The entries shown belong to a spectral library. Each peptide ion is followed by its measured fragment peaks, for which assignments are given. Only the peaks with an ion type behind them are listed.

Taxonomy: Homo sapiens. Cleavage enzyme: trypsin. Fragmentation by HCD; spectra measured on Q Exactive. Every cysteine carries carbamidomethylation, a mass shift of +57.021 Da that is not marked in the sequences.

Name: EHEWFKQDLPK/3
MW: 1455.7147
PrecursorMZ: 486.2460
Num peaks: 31
101.0712 10 imm(Q)
102.0553 8 a1
110.0715 22 imm(H)
120.0809 31 imm(F)
129.1022 100 y1-H2O
130.0862 18 y1-NH3
147.1126 34 y1
226.1549 20 y2-H2O
244.0927 9 internal-QD
244.1654 72 y2
249.0981 49 b2-H2O
267.1085 31 b2
357.1766 9 internal-QDL
357.2490 16 y3
378.1402 38 b3-H2O
396.1510 23 b3
443.2309 11 y10+++
472.2757 8 y4
480.2422 17 parent-H2O+++
519.2559 6 internal-FKQD
541.7369 21 b8-H2O++
550.7433 7 b8++
564.2197 24 b4-H2O
582.2314 10 b4
583.3088 13 y5-NH3
586.8071 6 y9-H2O++
600.3347 22 y5
711.2860 15 b5-H2O
728.4265 12 y6
729.2958 9 b5
875.4966 7 y7
Estimated probability: 99%

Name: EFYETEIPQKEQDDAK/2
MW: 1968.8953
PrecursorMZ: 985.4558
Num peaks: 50
129.1021 9 y1-H2O
130.0862 3 y1-NH3
136.0755 15 imm(Y)
147.1126 5 y1
213.0868 2 internal-ET-H2O
218.1498 10 y2
226.1182 3 internal-PQ
231.0972 3 internal-ET
249.1230 9 a2
259.1071 3 b2-H2O
277.1183 13 b2
293.1129 8 internal-YE
333.1764 4 y3
342.1288 2 internal-ETE-H2O
354.2138 4 internal-PQK
360.1385 3 internal-ETE
376.1488 5 internal-YET-H2O
394.1599 2 internal-YET
422.1714 6 b3-H2O
440.1805 6 b3
448.2029 2 y4
529.7588 4 y9++
541.2282 2 a4
551.2125 4 b4-H2O
569.2240 5 b4
576.2615 5 y5
652.2590 10 b5-H2O
670.2708 4 b5
701.3448 2 y12++
705.3038 7 y6
726.3397 5 internal-PQKEQD
765.8667 3 y13++
781.3020 11 b6-H2O
799.3129 10 b6
833.3967 6 y7
847.3965 5 y14++
894.3864 4 b7-H2O
912.4023 12 b7
961.4550 2 y8
976.4496 9 parent-H2O++
1040.5011 6 y9-H2O
1041.4904 4 y9-NH3
1058.5084 100 y9
1171.5918 13 y10
1282.6279 3 y11-H2O
1300.6360 8 y11
1401.6821 11 y12
1530.7257 5 y13
1693.7950 2 y14
1752.7450 3 b14
Estimated probability: 99%

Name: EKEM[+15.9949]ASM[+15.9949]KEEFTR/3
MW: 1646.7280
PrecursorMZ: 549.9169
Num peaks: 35
102.0552 14 a1
175.1188 23 y1
240.1341 62 b2-H2O
258.1443 7 b2
259.1398 6 y2-NH3
276.1667 11 y2
369.1768 18 b3-H2O
387.1877 8 b3
405.2101 14 y6++
423.2342 39 y3
434.2043 7 internal-ASM[+15.9949]K
446.7289 8 y7-CH4SO++
478.7274 9 y7++
490.2459 13 y8-CH4SO++
506.9019 8 y12+++
522.2444 13 y8++
525.7642 19 y9-CH4SO++
528.5831 7 parent-CH4SO+++
534.2655 8 y4-H2O
543.9122 31 parent-H2O+++
552.2765 75 y4
557.7634 16 y9++
587.2481 8 b5-H2O
599.2816 30 y10-CH4SO++
631.2785 14 y10++
663.3085 14 y5-H2O
663.8017 47 y11-CH4SO++
674.2822 6 b6-H2O
681.3186 100 y5
695.8002 22 y11++
809.4136 32 y6
821.3136 5 b7-H2O
892.4482 9 y7-CH4SO
979.4836 10 y8-CH4SO
1050.5167 8 y9-CH4SO
Estimated probability: 99%

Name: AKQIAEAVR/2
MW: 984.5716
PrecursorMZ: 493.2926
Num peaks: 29
101.0712 3 imm(Q)
158.0924 2 y1-NH3
175.1189 13 y1
182.1288 2 b2-H2O
183.1128 4 b2-NH3
200.1393 26 b2
201.0869 3 internal-AE
212.1393 2 b4-H2O++
214.1550 3 internal-QI-CO
242.1496 2 internal-QI
257.1606 3 y2-NH3
272.1238 2 internal-AEA
274.1877 2 y2
310.1871 5 b3-H2O
311.1720 2 b3-NH3
328.1977 19 b3
345.2243 13 y3
384.7214 12 y7-H2O++
441.2811 4 b4
456.2576 2 y4-H2O
457.7740 10 y8++
474.2670 11 y4
527.2937 2 y5-H2O
528.2775 2 y5-NH3
545.3033 51 y5
658.3871 64 y6
768.4344 10 y7-H2O
769.4197 20 y7-NH3
786.4450 100 y7
Estimated probability: 99%

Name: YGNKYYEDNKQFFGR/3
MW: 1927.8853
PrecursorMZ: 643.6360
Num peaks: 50
101.0713 6 imm(Q)
120.0809 8 imm(F)
136.0756 100 imm(Y)
158.0924 4 y1-NH3
175.1190 11 y1
193.0972 7 a2
221.0921 15 b2
232.1404 13 y2
243.1452 13 internal-NK
299.1389 10 internal-YY-CO
300.1664 3 internal-GNK
327.1334 5 internal-YY
335.1348 10 b3
362.1816 4 y3-NH3
379.2086 24 y3
391.7186 8 y6++
440.2270 7 y7-NH3++
445.2194 4 b4-H2O
446.2021 9 b4-NH3
448.7402 15 y7++
463.2295 12 b4
506.2539 5 y8++
526.2766 75 y4
561.7690 4 y9-H2O++
570.7747 6 y9++
589.2804 4 y14+++
608.2816 7 b5-H2O
609.2661 7 b5-NH3
626.2916 15 b5
637.3088 18 y5-NH3
637.9603 12 parent-NH3+++
638.2959 16 parent-NH3+++ isotope
652.3061 12 y10++
654.3348 76 y5
693.8027 4 b11-NH3++
725.3245 9 y11-NH3++
733.8375 18 y11++
782.4294 10 y6
789.3600 10 b6
797.8852 8 y12++
874.9062 5 y14-NH3++
883.4195 7 y14++
896.4728 8 y7
918.3977 5 b7
1011.5001 8 y8
1033.4241 9 b8
1140.5425 9 y9
1147.4675 4 b9
1303.6067 7 y10
1466.6682 4 y11
Estimated probability: 99%

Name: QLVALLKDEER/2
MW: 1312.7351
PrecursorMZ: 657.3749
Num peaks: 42
101.0705 5 a1
157.1334 3 internal-AL-CO
171.1126 4 internal-VA
175.1189 20 y1
185.1287 4 internal-AL
185.1645 3 internal-LV-CO
213.1597 4 internal-LV
214.1548 50 a2
224.1392 24 b2-H2O
225.1232 5 b2-NH3
242.1497 36 b2
242.1862 3 internal-LK
284.1965 8 internal-LVA
304.1613 25 y2
323.2072 12 b3-H2O
324.1915 32 b3-NH3
341.2180 20 b3
394.2441 11 b4-H2O
395.2294 26 b4-NH3
397.2812 3 internal-LVAL
412.2551 9 b4
433.2036 25 y3
451.7501 8 y7++
487.2684 14 y8++
507.3281 6 b5-H2O
508.3108 7 b5-NH3
525.3403 4 b5
536.8028 16 y9++
548.2304 24 y4
593.3438 5 y10++
648.3683 43 parent-H2O++
648.8636 56 parent-NH3++
659.3005 3 y5-NH3
676.3245 48 y5
789.4083 73 y6
864.5174 4 b8-NH3
902.4926 53 y7
956.5016 5 y8-NH3
973.5292 100 y8
1055.5748 3 y9-NH3
1072.5970 91 y9
1185.6831 6 y10
Estimated probability: 99%